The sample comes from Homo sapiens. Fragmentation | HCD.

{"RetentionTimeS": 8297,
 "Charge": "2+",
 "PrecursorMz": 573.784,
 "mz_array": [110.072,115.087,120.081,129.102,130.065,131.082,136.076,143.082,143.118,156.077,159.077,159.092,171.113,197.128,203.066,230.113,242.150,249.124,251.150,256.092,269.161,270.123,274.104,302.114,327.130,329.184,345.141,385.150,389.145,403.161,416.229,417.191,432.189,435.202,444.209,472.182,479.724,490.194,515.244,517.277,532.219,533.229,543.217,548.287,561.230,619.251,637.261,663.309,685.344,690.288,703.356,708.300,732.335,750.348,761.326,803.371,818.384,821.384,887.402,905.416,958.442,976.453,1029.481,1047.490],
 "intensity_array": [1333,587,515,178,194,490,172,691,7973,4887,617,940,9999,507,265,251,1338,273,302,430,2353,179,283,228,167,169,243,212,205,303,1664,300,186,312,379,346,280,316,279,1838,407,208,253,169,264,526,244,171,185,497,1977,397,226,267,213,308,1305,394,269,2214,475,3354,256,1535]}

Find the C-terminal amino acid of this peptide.
That is histidine (H).

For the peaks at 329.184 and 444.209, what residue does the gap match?
Gap of 115.025 observed, consistent with residue mass 115.027 for aspartate (D).

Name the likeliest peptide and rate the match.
{"VAASDWTFLH": "very high"}

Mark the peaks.
110.072 = imm H; 115.087 = internal AA-CO; 120.081 = imm F; 131.082 = internal AS-CO; 143.082 = internal AA; 143.118 = a2; 156.077 = y1; 159.077 = internal AS; 159.092 = imm W; 171.113 = b2; 203.066 = internal SD; 230.113 = internal AAS; 242.150 = b3; 249.124 = internal TF; 251.150 = y2-H2O; 256.092 = internal ASD-H2O; 269.161 = y2; 274.104 = internal ASD; 302.114 = internal DW; 329.184 = b4; 345.141 = internal AASD; 385.150 = internal DWT-H2O; 389.145 = internal SDW; 403.161 = internal DWT; 416.229 = y3; 417.191 = internal WTF-H2O; 435.202 = internal WTF; 444.209 = b5; 479.724 = y8-H2O++; 490.194 = internal SDWT; 515.244 = y9-H2O++; 517.277 = y4; 548.287 = internal WTFL; 685.344 = y5-H2O; 703.356 = y5; 818.384 = y6; 887.402 = y7-H2O; 905.416 = y7; 958.442 = y8-H2O; 976.453 = y8; 1029.481 = y9-H2O; 1047.490 = y9

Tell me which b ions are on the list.
b2, b3, b4 and b5.

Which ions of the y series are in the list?
y1, y2, y3, y4, y5, y6, y7, y8 and y9.

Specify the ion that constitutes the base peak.
At m/z 171.113: b2, corresponding to the first 2 residues (VA), charge 1+.

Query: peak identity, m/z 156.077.
At m/z 156.077 the ion is y1, which denotes the last residue (H), charge 1+.